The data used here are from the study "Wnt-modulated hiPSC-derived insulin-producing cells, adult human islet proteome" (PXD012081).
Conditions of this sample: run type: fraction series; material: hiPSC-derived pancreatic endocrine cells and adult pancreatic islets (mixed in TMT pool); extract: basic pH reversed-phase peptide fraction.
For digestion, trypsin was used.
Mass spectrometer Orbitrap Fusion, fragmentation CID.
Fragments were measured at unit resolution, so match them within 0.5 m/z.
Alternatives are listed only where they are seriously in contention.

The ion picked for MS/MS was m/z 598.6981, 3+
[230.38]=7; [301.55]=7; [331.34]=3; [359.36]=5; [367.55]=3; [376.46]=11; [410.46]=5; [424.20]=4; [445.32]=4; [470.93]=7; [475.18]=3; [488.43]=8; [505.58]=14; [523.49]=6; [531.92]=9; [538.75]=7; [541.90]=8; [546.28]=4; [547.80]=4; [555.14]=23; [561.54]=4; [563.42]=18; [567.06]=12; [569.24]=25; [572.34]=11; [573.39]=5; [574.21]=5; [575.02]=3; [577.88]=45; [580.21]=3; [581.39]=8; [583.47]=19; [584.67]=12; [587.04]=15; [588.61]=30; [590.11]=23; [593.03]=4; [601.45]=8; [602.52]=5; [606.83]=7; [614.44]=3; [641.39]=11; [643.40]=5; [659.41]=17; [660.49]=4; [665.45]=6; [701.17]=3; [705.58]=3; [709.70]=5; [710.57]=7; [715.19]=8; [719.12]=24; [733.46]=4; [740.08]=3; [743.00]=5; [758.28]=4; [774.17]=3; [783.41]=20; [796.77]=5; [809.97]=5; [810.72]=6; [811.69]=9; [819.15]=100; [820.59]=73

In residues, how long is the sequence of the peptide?
9 residues.

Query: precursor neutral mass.
Multiplying (m/z − 1.00728) by 3 gives a neutral mass of 1793.072 Da.

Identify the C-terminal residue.
K = lysine.

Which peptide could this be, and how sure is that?
[TMT6plex]-ESC[Carbamidomethyl]ITQLK[TMT6plex]K[TMT6plex]
How sure: 95%

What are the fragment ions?
331.34 [a1] | 376.46 [y1] | 820.59 [b5]

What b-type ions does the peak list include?
b5.

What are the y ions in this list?
y1.

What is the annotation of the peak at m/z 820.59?
The signal at m/z 820.59 is annotated b5: the first 5 residues (ESCIT), charge 1+.